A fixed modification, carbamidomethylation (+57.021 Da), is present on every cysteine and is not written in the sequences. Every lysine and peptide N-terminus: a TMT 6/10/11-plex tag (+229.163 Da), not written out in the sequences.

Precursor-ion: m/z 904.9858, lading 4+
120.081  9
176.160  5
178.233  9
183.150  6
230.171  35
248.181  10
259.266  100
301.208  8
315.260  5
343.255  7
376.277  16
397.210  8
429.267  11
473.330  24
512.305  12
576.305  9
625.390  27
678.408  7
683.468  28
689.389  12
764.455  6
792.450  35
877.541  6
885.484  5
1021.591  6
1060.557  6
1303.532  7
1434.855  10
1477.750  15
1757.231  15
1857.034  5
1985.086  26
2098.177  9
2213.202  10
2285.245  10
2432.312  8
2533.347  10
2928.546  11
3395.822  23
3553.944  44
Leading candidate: AQM(+15.99)LPLADTFADIGATIADNFQTNKPK and a sodium ion in place of a proton (+21.982 Da), position not fixed by the fragments (toss-up)
Neutral mass: 3615.914 Da
Ion assignments: 120.081 is immonium F, 230.171 is tag ion, 301.208 is b1, 376.277 is y1, 397.210 is int(PLAD), 429.267 is b2, 473.330 is y2, 512.305 is b3-CH4SO, 576.305 is b3, 625.390 is b4-CH4SO, 689.389 is b4, 1021.591 is b8-CH4SO, 1434.855 is y8, 1857.034 is y12, 1985.086 is y14, 2098.177 is y15, 2213.202 is y16, 2928.546 is y23

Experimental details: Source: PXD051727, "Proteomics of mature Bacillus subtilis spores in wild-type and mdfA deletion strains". The sample derives from Bacillus subtilis PY79. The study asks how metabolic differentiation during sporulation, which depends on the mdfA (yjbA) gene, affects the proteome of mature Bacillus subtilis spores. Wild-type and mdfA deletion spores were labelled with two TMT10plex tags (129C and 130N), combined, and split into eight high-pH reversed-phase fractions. The peptides come from proteins digested with trypsin. Instrument: Orbitrap Fusion.